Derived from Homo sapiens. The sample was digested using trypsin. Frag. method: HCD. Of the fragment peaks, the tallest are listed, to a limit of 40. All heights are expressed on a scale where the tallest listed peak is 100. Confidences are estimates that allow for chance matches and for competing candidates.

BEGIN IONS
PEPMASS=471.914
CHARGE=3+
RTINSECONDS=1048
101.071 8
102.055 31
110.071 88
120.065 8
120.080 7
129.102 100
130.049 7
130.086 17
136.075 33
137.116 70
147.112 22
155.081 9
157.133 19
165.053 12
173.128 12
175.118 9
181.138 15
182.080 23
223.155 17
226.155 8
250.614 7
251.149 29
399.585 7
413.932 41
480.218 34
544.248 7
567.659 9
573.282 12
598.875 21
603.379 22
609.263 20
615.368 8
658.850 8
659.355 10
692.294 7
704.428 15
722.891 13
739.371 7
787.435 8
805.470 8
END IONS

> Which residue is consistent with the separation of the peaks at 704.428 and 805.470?
Spacing 101.042 -> threonine (T), residue mass 101.048.

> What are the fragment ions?
y1 +K 147.112; y5 603.379; y6 +T 704.428; y7 +T 805.470; b2 +HL 251.149; b4 +ND 480.218; b5 +E 609.263; y1-H2O 129.102; y1-NH3 130.086; b6-H2O 692.294; a2 223.155; imm Q 101.071; imm E 102.055; imm H 110.071

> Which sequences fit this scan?
HLNDETTSKQIK
P(correct): 0.99
Lower-ranked matches: n/a